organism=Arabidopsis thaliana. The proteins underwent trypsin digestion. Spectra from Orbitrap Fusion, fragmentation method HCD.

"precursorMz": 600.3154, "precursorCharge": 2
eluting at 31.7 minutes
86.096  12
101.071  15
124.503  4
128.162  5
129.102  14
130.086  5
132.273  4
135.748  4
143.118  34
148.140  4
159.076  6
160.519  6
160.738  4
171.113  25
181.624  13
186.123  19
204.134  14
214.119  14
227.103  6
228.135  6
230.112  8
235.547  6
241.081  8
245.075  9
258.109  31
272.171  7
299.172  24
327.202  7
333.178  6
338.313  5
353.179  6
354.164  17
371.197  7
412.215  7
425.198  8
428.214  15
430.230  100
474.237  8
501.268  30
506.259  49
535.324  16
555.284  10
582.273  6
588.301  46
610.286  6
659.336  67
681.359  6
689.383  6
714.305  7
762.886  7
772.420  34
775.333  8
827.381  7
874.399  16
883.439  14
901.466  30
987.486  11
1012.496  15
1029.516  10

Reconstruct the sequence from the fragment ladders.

A neutral mass of 1198.616 Da follows from the precursor at m/z 600.3154 with charge 2+.

y series, read from the C-terminus, starting from water plus a proton (19.018):
y2 204.134: +185.116 = a gap that fits G + K (order open)
y3 333.178: +129.044 = E
y4 430.230: +97.052 = P
y5 501.268: +71.038 = A
y6 588.301: +87.033 = S
y7 659.336: +71.035 = A
y8 772.420: +113.084 = L/I
y9 901.466: +129.046 = E
y10 1029.516: +128.050 = Q
The whole peptide (MH+) lies 170.11 above the last y ion, matching a gap that fits A + V, or G + L/I (order open)

b ions, from the N-terminus, starting at a proton (1.007):
b2 171.113: +170.106 = a gap that fits A + V, or G + L/I (order open)
b3 299.172: +128.059 = Q
b4 428.214: +129.042 = E

From these steps alone: [170.106 Da]QELASAPE[185.116 Da]. L is written for L/I.

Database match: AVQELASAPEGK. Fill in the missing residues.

AV weighs 170.106, for the gap of 170.106.
GK weighs 185.116, for the gap of 185.116.
Peptide mass: 1198.619 Da (calculated).

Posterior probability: 0.99
Marked peaks:
- y4, 430.230
- y7, 659.336
- y10-H2O++, 506.259
- y6, 588.301
- a2, 143.118
- y8, 772.420
- QE internal, 258.109
- y5, 501.268
- y9, 901.466
- b2, 171.113
- b3, 299.172
- y2-H2O, 186.123
- Q immonium, 101.071
- y10-NH3, 1012.496
- b4, 428.214
- y1-H2O, 129.102
- y2, 204.134
- L/I immonium, 86.096
- y10, 1029.516
- ASA internal, 230.112
- y4-H2O, 412.215
- b7-H2O, 681.359
- AS internal, 159.076
- y3, 333.178
- PE internal, 227.103
- VQ internal, 228.135
- y1-NH3, 130.086